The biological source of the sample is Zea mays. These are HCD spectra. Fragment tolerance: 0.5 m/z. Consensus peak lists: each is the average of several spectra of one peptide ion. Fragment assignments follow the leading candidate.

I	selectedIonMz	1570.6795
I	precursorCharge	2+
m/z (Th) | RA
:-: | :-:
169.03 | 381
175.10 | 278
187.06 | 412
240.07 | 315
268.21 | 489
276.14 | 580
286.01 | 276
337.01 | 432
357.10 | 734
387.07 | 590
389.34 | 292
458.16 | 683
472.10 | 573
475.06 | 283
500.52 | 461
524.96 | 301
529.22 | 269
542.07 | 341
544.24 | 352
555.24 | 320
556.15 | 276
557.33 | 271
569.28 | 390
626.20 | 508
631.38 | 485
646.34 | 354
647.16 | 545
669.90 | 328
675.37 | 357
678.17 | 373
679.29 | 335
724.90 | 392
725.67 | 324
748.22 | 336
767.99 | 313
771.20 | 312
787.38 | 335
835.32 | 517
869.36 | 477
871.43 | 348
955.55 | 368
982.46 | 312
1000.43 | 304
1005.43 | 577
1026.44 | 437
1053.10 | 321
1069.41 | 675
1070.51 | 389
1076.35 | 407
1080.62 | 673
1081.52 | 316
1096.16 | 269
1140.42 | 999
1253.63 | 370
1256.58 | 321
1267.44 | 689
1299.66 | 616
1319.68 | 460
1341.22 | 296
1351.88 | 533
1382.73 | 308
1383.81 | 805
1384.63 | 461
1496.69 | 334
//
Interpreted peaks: y10 = 1140.42, y26++ = 1383.81, b4-H2O = 357.10, y9 = 1069.41, y24++ = 1299.66, y2 = 276.14, b5 = 472.10, y5 = 647.16, y7 = 835.32, y9 isotope = 1070.51, y11 = 1253.63, y6 = 748.22, y13 = 1496.69, y8 = 982.46, b11 = 1000.43, y3 = 389.34, y1 = 175.10, b3-H2O = 286.01
Call: (ac)-SSSAPAPAAM(ox)AVDDAEDDQLASM(ox)STEEITR [99%]
Mods: acetylation on the N-terminus, oxidation on M10 and oxidation on M23
Monoisotopic mass: 3139.3445 Da
Bonds covered: 15 of 29
Order not shown by the fragments: S1-A4, P7-A11, V12-D17, D18-Q19